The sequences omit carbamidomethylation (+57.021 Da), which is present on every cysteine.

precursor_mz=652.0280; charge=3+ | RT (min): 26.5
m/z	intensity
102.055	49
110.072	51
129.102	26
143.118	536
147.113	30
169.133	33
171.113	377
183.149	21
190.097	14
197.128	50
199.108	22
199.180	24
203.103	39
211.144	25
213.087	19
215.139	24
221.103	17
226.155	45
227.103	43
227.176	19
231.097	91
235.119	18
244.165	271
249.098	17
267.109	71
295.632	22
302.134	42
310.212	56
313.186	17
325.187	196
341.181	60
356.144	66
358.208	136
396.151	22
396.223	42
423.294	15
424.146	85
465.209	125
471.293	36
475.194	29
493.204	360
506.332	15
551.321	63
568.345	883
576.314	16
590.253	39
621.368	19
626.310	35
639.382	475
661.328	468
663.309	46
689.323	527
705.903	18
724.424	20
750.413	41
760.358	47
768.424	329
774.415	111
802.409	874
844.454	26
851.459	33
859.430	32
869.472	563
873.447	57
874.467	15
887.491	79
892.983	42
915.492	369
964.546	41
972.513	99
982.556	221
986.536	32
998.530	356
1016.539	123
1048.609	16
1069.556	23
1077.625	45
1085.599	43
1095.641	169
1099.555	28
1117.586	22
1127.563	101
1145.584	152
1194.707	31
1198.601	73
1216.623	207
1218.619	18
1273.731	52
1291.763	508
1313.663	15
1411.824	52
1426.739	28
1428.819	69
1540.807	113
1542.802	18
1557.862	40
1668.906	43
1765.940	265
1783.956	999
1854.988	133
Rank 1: VAPEEHPVLLTEAPLNPK (prob. 80%); VAPEEHPVILTEAPLNPK (prob. 20%)
I/L variants: identical fragment masses.
Observed mass: 1953.062 Da
Annotated peaks, taking the likeliest candidate: E immonium (102.055), H immonium (110.072), y1-H2O+ (129.102), a2+ (143.118), y1+ (147.113), internal PV-CO (169.133), b2+ (171.113), internal PL-CO (183.149), internal PV (197.128), internal PE-CO (199.108), internal LL-CO (199.180), internal TE-CO (203.103), internal PL (211.144), internal TE-H2O (213.087), internal LT (215.139), y2-H2O+ (226.155), internal PE (227.103), internal LL (227.176), internal TE (231.097), internal HP (235.119), y2+ (244.165), internal EH-H2O (249.098), internal EH (267.109), internal TEA (302.134), internal PVL (310.212), internal PLN (325.187), y3-NH3+ (341.181), internal PEE (356.144), y3+ (358.208), internal EEH (396.151), internal APLN (396.223), internal PVLL (423.294), y4+ (471.293), internal PEEH (493.204), y5-NH3+ (551.321), y5+ (568.345), internal PEEHP (590.253), y6+ (639.382), b6+ (663.309), internal PEEHPV (689.323), y13-H2O++ (705.903), y7-H2O+ (750.413), b7+ (760.358), y7+ (768.424), y8-H2O+ (851.459), b8+ (859.430), y8+ (869.472), y9-H2O+ (964.546), b9+ (972.513), y9+ (982.556), y10-H2O+ (1077.625), b10+ (1085.599), y10+ (1095.641), y11+ (1194.707), y12+ (1291.763), y13+ (1428.819), y14+ (1557.862), y15-H2O+ (1668.906), y16-H2O+ (1765.940), y16+ (1783.956), y17+ (1854.988)

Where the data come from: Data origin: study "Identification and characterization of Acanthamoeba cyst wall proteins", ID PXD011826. The sample was obtained from Acanthamoeba castellanii str. Neff. The protease used was trypsin.